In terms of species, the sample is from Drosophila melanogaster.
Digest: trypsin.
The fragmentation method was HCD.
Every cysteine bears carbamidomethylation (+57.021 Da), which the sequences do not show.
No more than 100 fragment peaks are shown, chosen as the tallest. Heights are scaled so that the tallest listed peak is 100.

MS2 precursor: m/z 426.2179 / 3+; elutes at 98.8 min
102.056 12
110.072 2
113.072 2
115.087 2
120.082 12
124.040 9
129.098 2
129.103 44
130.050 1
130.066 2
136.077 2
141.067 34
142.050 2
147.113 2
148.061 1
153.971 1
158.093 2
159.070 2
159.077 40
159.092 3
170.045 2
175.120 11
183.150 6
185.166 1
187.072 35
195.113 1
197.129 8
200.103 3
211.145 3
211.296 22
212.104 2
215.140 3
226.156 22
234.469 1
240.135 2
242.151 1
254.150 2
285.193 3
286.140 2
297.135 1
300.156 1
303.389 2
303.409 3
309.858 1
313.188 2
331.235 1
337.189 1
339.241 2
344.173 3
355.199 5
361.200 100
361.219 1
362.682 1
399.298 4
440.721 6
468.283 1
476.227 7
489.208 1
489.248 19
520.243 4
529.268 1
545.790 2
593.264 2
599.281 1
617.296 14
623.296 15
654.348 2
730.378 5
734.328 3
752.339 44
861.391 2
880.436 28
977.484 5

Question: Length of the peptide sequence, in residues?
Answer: Residue count: 10.

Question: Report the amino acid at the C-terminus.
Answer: Arginine, i.e. R.

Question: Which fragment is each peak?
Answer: 175.120 y1 +R, 361.200 y2 +W, 476.227 y3 +D, 623.296 y4 +F, 752.339 y5 +E, 880.436 y6 +K, 440.721 y6++, 977.484 y7 +P, 489.248 y7++, 545.790 y8++ +L, 187.072 b2 +GE, 300.156 b3 +L, 654.348 b6 +PKE, 158.093 y1-NH3, 344.173 y2-NH3, 734.328 y5-H2O, 254.150 b5-H2O++, 159.077 a2, 183.150 int. LP-CO, 211.145 int. LP, 226.156 int. PK, 337.189 int. PKE-H2O, 339.241 int. LPK, 355.199 int. PKE, 468.283 int. ELPK, 520.243 int. KEFD, 617.296 int. PKEFD, 102.056 E immonium, 120.082 F immonium, 159.092 W immonium

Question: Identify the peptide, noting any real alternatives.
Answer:
1. GELPKEFDWR (very high)

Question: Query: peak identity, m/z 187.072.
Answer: That's b2 at m/z 187.072, in other words the first 2 residues (GE), charge 1+.

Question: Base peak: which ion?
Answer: Peak m/z 361.200 -> y2: the last 2 residues (WR), charge 1+.

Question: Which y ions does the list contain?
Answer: y1, y2, y3, y4, y5, y6, y7 and y8.